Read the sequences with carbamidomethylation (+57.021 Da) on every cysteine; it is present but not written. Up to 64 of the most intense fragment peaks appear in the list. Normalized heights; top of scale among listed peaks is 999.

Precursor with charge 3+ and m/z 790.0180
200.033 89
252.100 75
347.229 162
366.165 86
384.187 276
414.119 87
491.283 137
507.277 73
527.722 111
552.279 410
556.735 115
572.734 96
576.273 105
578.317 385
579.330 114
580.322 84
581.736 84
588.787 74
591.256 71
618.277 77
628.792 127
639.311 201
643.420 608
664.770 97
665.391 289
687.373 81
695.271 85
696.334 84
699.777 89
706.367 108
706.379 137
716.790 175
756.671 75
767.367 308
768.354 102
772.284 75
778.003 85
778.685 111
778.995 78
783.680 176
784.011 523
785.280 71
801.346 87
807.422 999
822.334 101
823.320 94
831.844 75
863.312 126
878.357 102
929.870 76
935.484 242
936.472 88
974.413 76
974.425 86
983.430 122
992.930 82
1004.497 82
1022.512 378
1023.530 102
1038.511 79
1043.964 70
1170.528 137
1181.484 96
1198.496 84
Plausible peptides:
* APNTPASGAN[Deamidated]GDGSM[Oxidation]SQTQSGSTVK as its M+1 isotope (prob. 90%)
Monoisotopic mass: 2366.0292 Da | From protein: Protease 1 (P15636) | Position in protein: 287-311 | Measured neutral mass: 2367.032 Da (M+1 peak) | Stretches of unproven order: A1-T4, P5-A6, N10-G13, G21-S22, T23-K25
Identified fragments: [(347.229, "y3"), (384.187, "b4"), (491.283, "y5"), (552.279, "b6"), (576.273, "y11-18^2"), (578.317, "y6"), (628.792, "y12^2"), (639.311, "b7"), (696.334, "b8"), (706.379, "y7"), (767.367, "b9"), (768.354, "parent-64^3"), (783.680, "parent-18^3"), (784.011, "parent-17^3"), (807.422, "y8"), (935.484, "y9"), (983.430, "y21-18^2"), (1004.497, "y10-18"), (1022.512, "y10"), (1181.484, "b14-17"), (1198.496, "b14")]

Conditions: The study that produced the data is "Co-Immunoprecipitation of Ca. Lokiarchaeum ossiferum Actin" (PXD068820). This one is from Candidatus Lokiarchaeum ossiferum. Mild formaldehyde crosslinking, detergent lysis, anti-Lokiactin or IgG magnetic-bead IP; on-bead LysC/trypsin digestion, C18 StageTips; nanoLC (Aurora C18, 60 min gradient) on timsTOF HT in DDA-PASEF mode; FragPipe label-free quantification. The sample: material: formaldehyde-crosslinked cell lysate; treatment: anti-Lokiactin antibody pull-down; extract: immunoprecipitation, on-bead digest. The peptides come from proteins digested with trypsin. Analysis was carried out on timsTOF HT.